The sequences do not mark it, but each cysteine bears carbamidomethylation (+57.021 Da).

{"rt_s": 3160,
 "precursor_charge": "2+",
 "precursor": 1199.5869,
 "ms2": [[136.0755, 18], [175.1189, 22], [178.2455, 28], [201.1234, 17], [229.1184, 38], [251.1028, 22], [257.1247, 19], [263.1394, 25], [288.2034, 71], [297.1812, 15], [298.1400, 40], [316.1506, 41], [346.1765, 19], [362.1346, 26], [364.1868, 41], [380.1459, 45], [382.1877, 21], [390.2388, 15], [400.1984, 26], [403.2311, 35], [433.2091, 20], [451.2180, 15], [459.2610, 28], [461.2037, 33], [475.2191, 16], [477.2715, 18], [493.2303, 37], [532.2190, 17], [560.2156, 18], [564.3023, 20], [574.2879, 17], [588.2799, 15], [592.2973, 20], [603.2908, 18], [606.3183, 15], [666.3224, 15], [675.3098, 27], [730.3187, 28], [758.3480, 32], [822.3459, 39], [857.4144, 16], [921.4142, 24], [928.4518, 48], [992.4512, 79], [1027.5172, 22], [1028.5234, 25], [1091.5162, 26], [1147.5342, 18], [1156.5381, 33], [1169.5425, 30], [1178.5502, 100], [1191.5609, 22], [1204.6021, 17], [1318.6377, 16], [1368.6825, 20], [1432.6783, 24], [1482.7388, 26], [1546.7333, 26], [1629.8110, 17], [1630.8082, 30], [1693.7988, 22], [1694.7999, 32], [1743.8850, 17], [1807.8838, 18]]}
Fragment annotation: 263.1394 y_2, 400.1984 y_3, 588.2799 y_5, 675.3098 y_6, 822.3459 y_7, 921.4142 y_8, 992.4512 y_9, 1091.5162 y_10, 1204.6021 y_11, 1318.6377 y_12, 1432.6783 y_13, 1546.7333 y_14, 1693.7988 y_15, 229.1184 b_2, 316.1506 b_3, 592.2973 b_5, 382.1877 y_3-H2O, 758.3480 y_7-CH4SO, 857.4144 y_8-CH4SO, 928.4518 y_9-CH4SO, 1027.5172 y_10-CH4SO, 1368.6825 y_13-CH4SO, 1482.7388 y_14-CH4SO, 1629.8110 y_15-CH4SO, 298.1400 b_3-H2O, 461.2037 b_4-H2O, 574.2879 b_5-H2O, 201.1234 a_2, 564.3023 a_5, 346.1765 int. SYL-H2O, 362.1346 int. ESY-H2O, 364.1868 int. SYL, 380.1459 int. ESY, 390.2388 int. YLL, 477.2715 int. SYLL, 493.2303 int. ESYL, 136.0755 imm(Y), 1028.5234 y_10-CH4SO isotope, 1630.8082 y_15-CH4SO isotope, 1694.7999 y_15 isotope
Top hit: VESYLLFNNNLVAVM[Oxidation]SSTHPF
Estimated confidence: 0.99
Formula: C109H164N26O33S
Monoisotopic mass: 2397.1675 Da
Mass error: -3.4 ppm
Stretches of unproven order: V1-E2, Y4-L5, S17-T18, P20-F21

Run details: Sample species: Prevotella intermedia ATCC 25611 = DSM 20706. Experimental condition: strain: ATCC 25611. The proteins underwent trypsin digestion. Fragmentation was carried out by HCD, with Orbitrap Fusion Lumos as the instrument.